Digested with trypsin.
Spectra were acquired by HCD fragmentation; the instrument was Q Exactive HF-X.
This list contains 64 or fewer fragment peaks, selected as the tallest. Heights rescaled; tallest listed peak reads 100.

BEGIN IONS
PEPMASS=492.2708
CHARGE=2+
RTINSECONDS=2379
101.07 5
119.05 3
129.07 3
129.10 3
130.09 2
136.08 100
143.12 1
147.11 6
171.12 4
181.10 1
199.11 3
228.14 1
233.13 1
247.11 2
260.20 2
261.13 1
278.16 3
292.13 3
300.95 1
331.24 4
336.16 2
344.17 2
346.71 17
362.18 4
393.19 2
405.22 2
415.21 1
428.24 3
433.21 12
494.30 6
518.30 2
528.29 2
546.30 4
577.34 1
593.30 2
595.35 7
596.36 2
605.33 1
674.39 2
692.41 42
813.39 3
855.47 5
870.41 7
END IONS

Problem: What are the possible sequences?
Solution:
1. GAYPTYALK: 0.99

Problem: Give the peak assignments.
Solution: 101.07 (a2); 129.07 (b2); 129.10 (y1-H2O); 130.09 (y1-NH3); 136.08 (Y immonium); 147.11 (y1); 171.12 (int PT-CO); 181.10 (int PT-H2O); 199.11 (int PT); 233.13 (int YP-CO); 260.20 (y2); 261.13 (int YP); 292.13 (b3); 331.24 (y3); 336.16 (int TYA); 344.17 (int YPT-H2O); 346.71 (y6^2); 362.18 (int YPT); 428.24 (y7^2); 433.21 (int AYPT); 494.30 (y4); 546.30 (int PTYAL); 577.34 (y5-H2O); 595.35 (y5); 674.39 (y6-H2O); 692.41 (y6); 855.47 (y7)

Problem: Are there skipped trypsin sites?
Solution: Zero missed sites.

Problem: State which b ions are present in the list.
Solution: b2 and b3.